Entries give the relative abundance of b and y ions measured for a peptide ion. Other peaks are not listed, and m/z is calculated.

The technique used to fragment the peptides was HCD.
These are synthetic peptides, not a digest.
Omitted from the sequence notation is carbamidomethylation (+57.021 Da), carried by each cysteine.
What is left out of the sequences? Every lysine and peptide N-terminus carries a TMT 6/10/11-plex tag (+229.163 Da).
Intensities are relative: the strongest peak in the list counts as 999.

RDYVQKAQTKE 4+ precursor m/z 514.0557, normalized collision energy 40
148.060 <60> <y(1)>
193.639 <140> <b(1) 2+>
251.153 <999> <b(2) 2+>
332.684 <210> <b(3) 2+>
382.219 <90> <b(4) 2+>
416.920 <170> <b(6) 3+>
440.599 <130> <b(7) 3+>
446.248 <240> <b(5) 2+>
483.286 <200> <b(8) 3+>
501.298 <200> <b(2)>
505.318 <470> <y(2)>
516.968 <100> <b(9) 3+>
581.863 <350> <y(6) 2+>
606.366 <749> <y(3)>
624.877 <120> <b(6) 2+>
645.893 <490> <y(7) 2+>
664.362 <100> <b(3)>
695.427 <130> <y(8) 2+>
724.425 <100> <b(8) 2+>
734.425 <340> <y(4)>
774.949 <130> <b(9) 2+>
776.959 <220> <y(9) 2+>
805.462 <360> <y(5)>
834.472 <70> <y(10) 2+>
891.489 <170> <b(5)>

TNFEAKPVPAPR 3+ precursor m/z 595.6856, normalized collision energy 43
175.119 <450> <y(1)>
272.172 <337> <y(2)>
331.218 <287> <b(1)>
343.209 <62> <y(3)>
440.262 <662> <y(4)>
445.261 <400> <b(2)>
497.324 <62> <y(7) 2+>
532.843 <162> <y(8) 2+>
539.330 <75> <y(5)>
575.337 <999> <b(6) 2+>
592.329 <250> <b(3)>
623.863 <137> <b(7) 2+>
636.383 <762> <y(6)>
670.898 <62> <y(10) 2+>
673.398 <400> <b(8) 2+>
721.372 <375> <b(4)>
721.924 <12> <b(9) 2+>
727.919 <100> <y(11) 2+>
757.443 <75> <b(10) 2+>
792.409 <212> <b(5)>
805.969 <87> <b(11) 2+>
1064.678 <50> <y(8)>
1149.667 <12> <b(6)>
1193.720 <37> <y(9)>
1340.789 <25> <y(10)>

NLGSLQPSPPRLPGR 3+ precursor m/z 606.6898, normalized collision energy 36
175.119 <539> <y(1)>
329.193 <140> <y(3)>
344.213 <200> <b(1)>
348.219 <30> <y(6) 2+>
396.746 <210> <y(7) 2+>
440.262 <10> <y(8) 2+>
442.277 <90> <y(4)>
457.297 <120> <b(2)>
488.788 <260> <y(9) 2+>
514.319 <140> <b(3)>
552.817 <60> <y(10) 2+>
601.351 <999> <b(4)>
609.359 <30> <y(11) 2+>
652.875 <70> <y(12) 2+>
681.386 <240> <y(13) 2+>
688.896 <90> <b(11) 2+>
695.431 <100> <y(6)>
714.435 <500> <b(5)>
737.928 <230> <y(14) 2+>
745.438 <60> <b(12) 2+>
792.484 <120> <y(7)>
793.964 <30> <b(13) 2+>
822.475 <310> <b(14) 2+>
842.493 <480> <b(6)>
879.516 <40> <y(8)>
976.569 <220> <y(9)>
1026.578 <90> <b(8)>